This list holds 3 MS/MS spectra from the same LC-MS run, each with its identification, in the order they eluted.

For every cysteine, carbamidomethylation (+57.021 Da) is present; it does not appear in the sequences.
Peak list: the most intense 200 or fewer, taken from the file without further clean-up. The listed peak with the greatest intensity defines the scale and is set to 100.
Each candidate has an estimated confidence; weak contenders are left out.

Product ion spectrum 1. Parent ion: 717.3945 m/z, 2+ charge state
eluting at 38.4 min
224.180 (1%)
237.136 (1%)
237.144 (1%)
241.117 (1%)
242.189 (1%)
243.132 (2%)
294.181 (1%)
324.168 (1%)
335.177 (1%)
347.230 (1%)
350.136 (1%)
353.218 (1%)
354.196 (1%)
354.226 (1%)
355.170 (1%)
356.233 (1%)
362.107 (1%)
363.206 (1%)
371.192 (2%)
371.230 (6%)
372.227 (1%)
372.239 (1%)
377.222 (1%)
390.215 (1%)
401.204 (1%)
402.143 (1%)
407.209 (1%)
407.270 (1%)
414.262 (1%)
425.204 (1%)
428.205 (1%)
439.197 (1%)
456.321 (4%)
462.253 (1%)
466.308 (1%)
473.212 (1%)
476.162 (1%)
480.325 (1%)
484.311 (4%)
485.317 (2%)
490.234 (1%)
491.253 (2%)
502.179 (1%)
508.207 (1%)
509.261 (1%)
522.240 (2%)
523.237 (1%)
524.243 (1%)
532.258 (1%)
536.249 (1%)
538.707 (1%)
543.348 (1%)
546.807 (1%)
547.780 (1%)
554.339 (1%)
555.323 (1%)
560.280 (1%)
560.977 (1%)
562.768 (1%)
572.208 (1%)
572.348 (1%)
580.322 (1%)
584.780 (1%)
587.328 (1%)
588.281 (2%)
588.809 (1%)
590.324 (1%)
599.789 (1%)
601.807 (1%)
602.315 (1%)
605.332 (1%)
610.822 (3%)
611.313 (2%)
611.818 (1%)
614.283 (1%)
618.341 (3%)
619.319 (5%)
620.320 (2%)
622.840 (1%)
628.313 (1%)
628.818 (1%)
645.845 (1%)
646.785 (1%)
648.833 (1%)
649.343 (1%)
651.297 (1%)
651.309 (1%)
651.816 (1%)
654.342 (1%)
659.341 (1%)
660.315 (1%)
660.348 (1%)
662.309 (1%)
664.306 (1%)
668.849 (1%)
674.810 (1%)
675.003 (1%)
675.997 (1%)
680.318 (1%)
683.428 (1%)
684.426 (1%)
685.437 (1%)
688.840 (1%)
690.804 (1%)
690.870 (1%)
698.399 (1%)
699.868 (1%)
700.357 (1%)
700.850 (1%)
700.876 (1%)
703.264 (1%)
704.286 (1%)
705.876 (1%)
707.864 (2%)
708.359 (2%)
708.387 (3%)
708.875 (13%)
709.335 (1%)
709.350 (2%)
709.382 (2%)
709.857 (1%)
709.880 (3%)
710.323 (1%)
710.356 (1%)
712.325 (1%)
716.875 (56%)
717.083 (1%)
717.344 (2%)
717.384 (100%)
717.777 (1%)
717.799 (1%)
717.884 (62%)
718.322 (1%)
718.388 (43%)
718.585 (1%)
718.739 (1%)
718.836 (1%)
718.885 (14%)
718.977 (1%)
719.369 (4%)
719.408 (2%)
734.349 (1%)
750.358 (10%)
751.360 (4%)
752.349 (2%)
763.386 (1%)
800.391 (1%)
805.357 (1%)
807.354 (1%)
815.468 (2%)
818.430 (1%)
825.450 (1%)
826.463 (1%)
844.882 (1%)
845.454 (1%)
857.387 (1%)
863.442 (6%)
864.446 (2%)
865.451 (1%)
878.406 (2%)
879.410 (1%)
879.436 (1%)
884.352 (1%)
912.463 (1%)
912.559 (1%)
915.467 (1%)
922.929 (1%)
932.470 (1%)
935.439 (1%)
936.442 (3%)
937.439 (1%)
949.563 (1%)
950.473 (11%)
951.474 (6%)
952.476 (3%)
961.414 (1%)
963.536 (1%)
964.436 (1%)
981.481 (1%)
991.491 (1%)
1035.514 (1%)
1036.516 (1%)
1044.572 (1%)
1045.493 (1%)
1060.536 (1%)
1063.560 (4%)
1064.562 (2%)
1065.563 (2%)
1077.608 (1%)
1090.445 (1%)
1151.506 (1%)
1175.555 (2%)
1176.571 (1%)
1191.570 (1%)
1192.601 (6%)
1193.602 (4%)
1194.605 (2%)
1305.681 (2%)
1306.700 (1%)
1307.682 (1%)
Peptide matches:
- KLEISIMQTQSR, 0.99
Assignments: 224.180: b2-H2O | 242.189: b2 | 353.218: b3-H2O | 354.196: b3-NH3 | 371.230: b3 | 390.215: y3 | 456.321: a4 | 466.308: b4-H2O | 484.311: b4 | 485.317: b4 isotope | 491.253: y4 | 588.281: y10-NH3++ | 619.319: y5 | 620.320: y5 isotope | 684.426: b6 | 708.387: prec-H2O++ | 708.875: prec-NH3++ | 709.382: prec-NH3++ isotope | 709.880: prec-NH3++ 2nd isotope | 750.358: y6 | 751.360: y6 isotope | 815.468: b7 | 863.442: y7 | 864.446: y7 isotope | 865.451: y7 2nd isotope | 932.470: y8-H2O | 950.473: y8 | 951.474: y8 isotope | 952.476: y8 2nd isotope | 1044.572: b9 | 1063.560: y9 | 1064.562: y9 isotope | 1065.563: y9 2nd isotope | 1175.555: y10-NH3 | 1192.601: y10 | 1193.602: y10 isotope | 1194.605: y10 2nd isotope | 1305.681: y11

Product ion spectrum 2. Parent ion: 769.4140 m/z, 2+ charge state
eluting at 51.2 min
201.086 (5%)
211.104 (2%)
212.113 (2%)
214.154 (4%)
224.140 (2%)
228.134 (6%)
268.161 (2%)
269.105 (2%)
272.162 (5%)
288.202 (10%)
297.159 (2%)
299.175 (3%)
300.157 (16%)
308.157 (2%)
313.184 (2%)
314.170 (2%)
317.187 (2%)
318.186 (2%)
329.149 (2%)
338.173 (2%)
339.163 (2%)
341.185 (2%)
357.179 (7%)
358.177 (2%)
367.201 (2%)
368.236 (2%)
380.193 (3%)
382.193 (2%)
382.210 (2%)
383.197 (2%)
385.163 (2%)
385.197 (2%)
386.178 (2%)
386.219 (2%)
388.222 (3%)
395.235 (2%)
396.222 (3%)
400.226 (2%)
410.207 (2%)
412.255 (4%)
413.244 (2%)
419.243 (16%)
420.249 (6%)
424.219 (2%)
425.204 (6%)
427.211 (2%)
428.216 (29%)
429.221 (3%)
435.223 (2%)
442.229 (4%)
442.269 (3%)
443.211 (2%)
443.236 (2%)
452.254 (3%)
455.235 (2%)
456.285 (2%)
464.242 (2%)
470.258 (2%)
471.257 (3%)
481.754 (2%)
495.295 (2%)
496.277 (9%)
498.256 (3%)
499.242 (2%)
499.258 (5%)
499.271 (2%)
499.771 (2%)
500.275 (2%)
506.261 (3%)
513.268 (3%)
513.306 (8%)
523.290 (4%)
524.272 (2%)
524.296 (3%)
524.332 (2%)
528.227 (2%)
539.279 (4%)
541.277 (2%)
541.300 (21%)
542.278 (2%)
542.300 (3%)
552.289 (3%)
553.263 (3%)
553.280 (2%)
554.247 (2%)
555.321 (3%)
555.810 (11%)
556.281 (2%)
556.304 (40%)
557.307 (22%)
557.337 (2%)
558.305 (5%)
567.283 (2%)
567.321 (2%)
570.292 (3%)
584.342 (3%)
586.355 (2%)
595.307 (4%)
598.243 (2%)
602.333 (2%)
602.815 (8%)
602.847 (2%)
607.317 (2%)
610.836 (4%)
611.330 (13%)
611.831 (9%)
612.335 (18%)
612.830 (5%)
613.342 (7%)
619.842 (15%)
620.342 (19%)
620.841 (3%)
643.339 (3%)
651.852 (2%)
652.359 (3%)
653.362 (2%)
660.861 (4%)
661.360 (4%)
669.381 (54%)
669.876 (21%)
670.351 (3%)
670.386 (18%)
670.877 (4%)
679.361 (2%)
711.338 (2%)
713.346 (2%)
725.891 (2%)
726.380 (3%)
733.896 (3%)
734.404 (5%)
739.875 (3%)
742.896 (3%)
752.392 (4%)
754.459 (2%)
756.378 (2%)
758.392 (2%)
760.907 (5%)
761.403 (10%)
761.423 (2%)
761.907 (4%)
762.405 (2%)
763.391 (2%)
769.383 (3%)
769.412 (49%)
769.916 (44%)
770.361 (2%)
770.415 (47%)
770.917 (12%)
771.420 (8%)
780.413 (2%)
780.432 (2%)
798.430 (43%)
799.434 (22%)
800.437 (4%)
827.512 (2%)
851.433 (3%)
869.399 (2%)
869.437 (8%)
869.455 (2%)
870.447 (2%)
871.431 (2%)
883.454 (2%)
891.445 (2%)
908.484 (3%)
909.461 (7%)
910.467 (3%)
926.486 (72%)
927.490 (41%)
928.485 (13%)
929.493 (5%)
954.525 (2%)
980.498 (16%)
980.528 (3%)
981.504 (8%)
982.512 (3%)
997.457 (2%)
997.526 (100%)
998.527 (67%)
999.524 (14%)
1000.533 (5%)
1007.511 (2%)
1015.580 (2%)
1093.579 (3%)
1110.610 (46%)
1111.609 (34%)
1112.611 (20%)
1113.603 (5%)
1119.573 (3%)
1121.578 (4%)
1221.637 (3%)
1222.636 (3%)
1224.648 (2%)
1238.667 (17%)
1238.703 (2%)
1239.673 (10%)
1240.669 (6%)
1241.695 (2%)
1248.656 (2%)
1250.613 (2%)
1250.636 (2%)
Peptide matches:
- AEVQLAQEIHMIR, 0.99
Assignments: 201.086: b2 | 228.134: internal VQ | 269.105: internal HM | 272.162: a3 | 288.202: y2 | 300.157: b3 | 357.179: internal EVQ | 380.193: internal EIH | 382.193: internal IHM | 410.207: b4-H2O | 412.255: internal VQLA | 419.243: y3 | 420.249: y3 isotope | 428.216: b4 | 429.221: b4 isotope | 442.229: internal LAQE | 443.236: internal LAQE isotope | 455.235: y7-NH3++ | 470.258: internal EVQL | 499.258: y8++ | 513.306: a5 | 523.290: b5-H2O | 524.272: b5-NH3 | 539.279: y4-NH3 | 541.300: b5 | 542.300: b5 isotope | 555.810: y9++ | 556.304: y4 | 557.307: y4 isotope | 558.305: y4 2nd isotope | 584.342: a6 | 595.307: b6-NH3 | 610.836: y10-H2O++ | 611.330: y10-NH3++ | 611.831: y10-NH3++ isotope | 612.335: b6 | 613.342: b6 isotope | 619.842: y10++ | 620.342: y10++ isotope | 620.841: y10++ 2nd isotope | 652.359: y5-NH3 | 653.362: y5-NH3 isotope | 660.861: y11-NH3++ | 661.360: y11-NH3++ isotope | 669.381: y5 | 670.386: y5 isotope | 733.896: y12++ | 760.907: prec-NH3++ | 769.412: prec++ | 769.916: prec++ isotope | 770.415: prec++ 2nd isotope | 770.917: prec++ 3rd isotope | 780.413: y6-H2O | 798.430: y6 | 799.434: y6 isotope | 800.437: y6 2nd isotope | 851.433: b8-H2O | 869.437: b8 | 870.447: b8 isotope | 908.484: y7-H2O | 909.461: y7-NH3 | 910.467: y7-NH3 isotope | 926.486: y7 | 927.490: y7 isotope | 928.485: y7 2nd isotope | 929.493: y7 3rd isotope | 980.498: y8-NH3 | 981.504: y8-NH3 isotope | 982.512: y8-NH3 2nd isotope | 997.526: y8 | 998.527: y8 isotope | 999.524: y8 2nd isotope | 1000.533: y8 3rd isotope | 1093.579: y9-NH3 | 1110.610: y9 | 1111.609: y9 isotope | 1112.611: y9 2nd isotope | 1119.573: b10 | 1221.637: y10-NH3 | 1222.636: y10-NH3 isotope | 1238.667: y10 | 1239.673: y10 isotope | 1240.669: y10 2nd isotope | 1250.613: b11

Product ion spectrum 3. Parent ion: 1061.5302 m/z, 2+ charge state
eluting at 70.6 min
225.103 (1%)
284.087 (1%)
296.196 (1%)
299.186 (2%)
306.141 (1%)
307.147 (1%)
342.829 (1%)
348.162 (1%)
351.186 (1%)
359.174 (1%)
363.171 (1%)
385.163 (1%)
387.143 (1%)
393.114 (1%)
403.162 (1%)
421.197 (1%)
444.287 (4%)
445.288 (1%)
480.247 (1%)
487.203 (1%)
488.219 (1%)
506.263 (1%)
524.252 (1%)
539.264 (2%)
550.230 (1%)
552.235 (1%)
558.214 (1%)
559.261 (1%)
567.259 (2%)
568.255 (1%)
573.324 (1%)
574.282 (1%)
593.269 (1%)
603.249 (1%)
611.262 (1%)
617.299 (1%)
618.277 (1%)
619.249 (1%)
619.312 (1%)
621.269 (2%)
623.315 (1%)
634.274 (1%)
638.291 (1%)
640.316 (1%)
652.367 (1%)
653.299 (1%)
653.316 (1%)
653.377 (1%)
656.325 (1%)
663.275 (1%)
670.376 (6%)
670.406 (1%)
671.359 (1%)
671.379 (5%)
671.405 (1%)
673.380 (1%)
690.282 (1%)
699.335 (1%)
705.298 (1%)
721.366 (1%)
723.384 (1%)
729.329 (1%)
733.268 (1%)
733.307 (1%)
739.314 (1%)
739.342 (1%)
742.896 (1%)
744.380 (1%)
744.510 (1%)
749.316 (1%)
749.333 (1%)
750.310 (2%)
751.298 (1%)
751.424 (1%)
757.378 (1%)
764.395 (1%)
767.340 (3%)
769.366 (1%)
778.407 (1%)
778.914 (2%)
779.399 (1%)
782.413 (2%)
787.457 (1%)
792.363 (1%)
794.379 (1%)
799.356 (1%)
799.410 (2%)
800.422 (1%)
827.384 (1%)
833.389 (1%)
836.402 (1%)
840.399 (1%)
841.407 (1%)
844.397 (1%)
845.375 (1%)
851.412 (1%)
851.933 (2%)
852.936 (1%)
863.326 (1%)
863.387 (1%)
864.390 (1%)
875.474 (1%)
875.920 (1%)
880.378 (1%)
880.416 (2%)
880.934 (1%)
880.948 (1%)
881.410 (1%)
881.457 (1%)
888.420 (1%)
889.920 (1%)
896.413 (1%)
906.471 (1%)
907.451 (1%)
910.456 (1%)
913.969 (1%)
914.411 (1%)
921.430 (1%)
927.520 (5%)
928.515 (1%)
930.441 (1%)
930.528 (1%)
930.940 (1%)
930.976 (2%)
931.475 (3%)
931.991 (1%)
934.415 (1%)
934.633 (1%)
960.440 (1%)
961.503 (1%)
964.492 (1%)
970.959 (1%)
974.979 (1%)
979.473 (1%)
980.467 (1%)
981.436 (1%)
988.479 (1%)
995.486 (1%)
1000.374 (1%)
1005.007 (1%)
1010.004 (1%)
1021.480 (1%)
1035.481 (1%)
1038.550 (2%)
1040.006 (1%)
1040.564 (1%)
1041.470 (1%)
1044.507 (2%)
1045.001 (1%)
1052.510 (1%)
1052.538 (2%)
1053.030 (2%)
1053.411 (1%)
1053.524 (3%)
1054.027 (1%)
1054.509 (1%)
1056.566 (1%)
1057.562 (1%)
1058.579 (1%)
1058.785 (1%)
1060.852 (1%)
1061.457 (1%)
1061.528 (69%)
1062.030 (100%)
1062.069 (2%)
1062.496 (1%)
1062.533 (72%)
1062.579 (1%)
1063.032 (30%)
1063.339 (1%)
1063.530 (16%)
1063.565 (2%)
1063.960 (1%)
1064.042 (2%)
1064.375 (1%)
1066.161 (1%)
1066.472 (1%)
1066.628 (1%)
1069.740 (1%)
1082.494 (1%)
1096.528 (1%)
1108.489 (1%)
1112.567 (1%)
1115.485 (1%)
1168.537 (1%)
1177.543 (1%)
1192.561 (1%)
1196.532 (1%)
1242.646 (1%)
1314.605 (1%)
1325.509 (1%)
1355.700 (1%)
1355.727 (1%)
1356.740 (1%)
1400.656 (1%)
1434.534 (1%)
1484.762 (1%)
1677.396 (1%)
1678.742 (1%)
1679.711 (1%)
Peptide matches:
- NFTGFAELWEKEPEPTVK, 0.99
Assignments: 363.171: b3 | 403.162: b4-NH3 | 444.287: y4 | 445.288: y4 isotope | 539.264: a5 | 550.230: b5-NH3 | 567.259: b5 | 573.324: y5 | 621.269: b6-NH3 | 638.291: b6 | 652.367: y6-H2O | 653.316: b11-H2O++ | 670.376: y6 | 671.379: y6 isotope | 739.342: a7 | 742.896: y12++ | 749.333: b7-H2O | 750.310: b7-NH3 | 767.340: b7 | 778.407: y13++ | 799.410: y7 | 851.933: y14++ | 863.387: b8-NH3 | 864.390: b8-NH3 isotope | 880.416: b8 | 888.420: b15++ | 927.520: y8 | 928.515: y8 isotope | 930.441: b16-NH3++ | 930.940: b16-NH3++ isotope | 930.976: y16++ | 931.475: y16++ isotope | 979.473: b17-H2O++ | 988.479: b17++ | 995.486: y17-H2O++ | 1038.550: y9-H2O | 1052.510: prec-H2O++ | 1056.566: y9 | 1061.528: prec++ | 1062.030: prec++ isotope | 1062.533: prec++ 2nd isotope | 1063.032: prec++ 3rd isotope | 1177.543: b10-H2O | 1242.646: y10 | 1355.727: y11 | 1356.740: y11 isotope | 1484.762: y12 | 1678.742: b14

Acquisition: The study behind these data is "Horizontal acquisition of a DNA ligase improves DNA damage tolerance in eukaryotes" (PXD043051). Biological source: Adineta vaga. The sample: material: whole animal soluble protein extract. Enzyme used for proteolysis: trypsin. The mass spectrometer used for acquisition was timsTOF Pro.